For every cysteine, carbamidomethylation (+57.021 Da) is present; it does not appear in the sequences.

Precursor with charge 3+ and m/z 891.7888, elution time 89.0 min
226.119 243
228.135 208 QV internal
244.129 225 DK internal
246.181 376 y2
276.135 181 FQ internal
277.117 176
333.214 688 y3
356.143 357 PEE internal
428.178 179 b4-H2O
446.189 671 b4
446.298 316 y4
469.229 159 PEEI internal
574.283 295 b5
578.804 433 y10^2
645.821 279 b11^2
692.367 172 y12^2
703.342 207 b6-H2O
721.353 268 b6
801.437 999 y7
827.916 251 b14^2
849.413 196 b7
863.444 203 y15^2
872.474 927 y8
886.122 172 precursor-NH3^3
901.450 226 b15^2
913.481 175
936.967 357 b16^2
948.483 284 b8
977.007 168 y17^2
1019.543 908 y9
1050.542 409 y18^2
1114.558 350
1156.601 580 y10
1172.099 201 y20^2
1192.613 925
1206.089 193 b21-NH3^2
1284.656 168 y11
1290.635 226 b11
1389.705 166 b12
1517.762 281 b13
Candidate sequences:
- SDKDKFQVNLDVQHFAPEEISVK (0.99)
Modifications: none
Formula: C119H185N31O39
Error: -0.0 ppm
Share of listed intensity explained: 86%
Protein match: Heat shock protein hsp 19.9 (Hsp19.9, Q5R1P7)
Location: 65-87
Protein's organism: Bombyx mori
Order taken from the database: S1-K3, N9-D11, P17-E19, V22-K23

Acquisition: The sample analysed here came from Bombyx mori. Conditions of this sample: material: whole animal; time: egg, freshly laid (white); stage: egg. The digestion used trypsin. Instrument: Orbitrap Exploris 480, HCD.